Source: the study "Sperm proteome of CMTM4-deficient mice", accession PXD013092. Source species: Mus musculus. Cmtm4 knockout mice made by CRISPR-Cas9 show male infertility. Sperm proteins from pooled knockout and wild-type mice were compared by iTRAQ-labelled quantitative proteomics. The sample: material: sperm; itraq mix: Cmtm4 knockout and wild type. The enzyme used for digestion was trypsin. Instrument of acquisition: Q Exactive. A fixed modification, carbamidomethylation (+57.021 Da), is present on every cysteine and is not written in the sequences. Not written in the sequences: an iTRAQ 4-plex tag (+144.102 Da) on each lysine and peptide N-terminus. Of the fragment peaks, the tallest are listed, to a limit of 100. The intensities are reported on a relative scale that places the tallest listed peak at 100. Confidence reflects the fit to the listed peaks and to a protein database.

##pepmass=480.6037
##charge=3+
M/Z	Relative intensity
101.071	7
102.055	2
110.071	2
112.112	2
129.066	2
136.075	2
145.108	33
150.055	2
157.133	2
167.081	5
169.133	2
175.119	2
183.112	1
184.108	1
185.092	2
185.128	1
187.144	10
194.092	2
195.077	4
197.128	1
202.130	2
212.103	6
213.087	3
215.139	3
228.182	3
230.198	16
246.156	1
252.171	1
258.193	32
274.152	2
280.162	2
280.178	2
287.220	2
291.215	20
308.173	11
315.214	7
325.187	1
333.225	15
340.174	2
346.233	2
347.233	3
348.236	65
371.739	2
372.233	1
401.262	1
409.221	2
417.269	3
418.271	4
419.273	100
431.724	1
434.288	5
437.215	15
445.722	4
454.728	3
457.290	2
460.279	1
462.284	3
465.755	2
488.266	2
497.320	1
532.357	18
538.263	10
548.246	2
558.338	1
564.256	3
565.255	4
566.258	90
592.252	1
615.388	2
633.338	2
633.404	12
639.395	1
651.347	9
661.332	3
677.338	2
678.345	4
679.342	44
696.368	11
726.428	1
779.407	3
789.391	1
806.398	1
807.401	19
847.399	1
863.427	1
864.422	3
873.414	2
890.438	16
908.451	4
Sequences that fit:
1. YEELQTLAGK 0.99
Molecular formula: C59[13C]6H106N14[15N]2O20; Error: -1.3 ppm; Bond coverage: 9 of 9; Source protein: Keratin, type II cytoskeletal 8 (Krt8, P11679); Protein's organism: Mus musculus
Peak assignments:
101.071: imm Q
102.055: imm E
129.066: internal AG
136.075: imm Y
145.108: cleaved tag
157.133: internal LA-CO
185.128: internal LA
187.144: internal TL-CO
197.128: internal TL-H2O
215.139: internal TL
280.178: a1
291.215: y1
308.173: b1
348.236: y2
372.233: y6-H2O^2
401.262: y3-H2O
409.221: a2
419.273: y3
437.215: b2
532.357: y4
538.263: a3
548.246: b3-H2O
566.258: b3
633.404: y5
651.347: a4
661.332: b4-H2O
679.342: b4
779.407: a5
789.391: b5-H2O
807.401: b5
890.438: b6-H2O
908.451: b6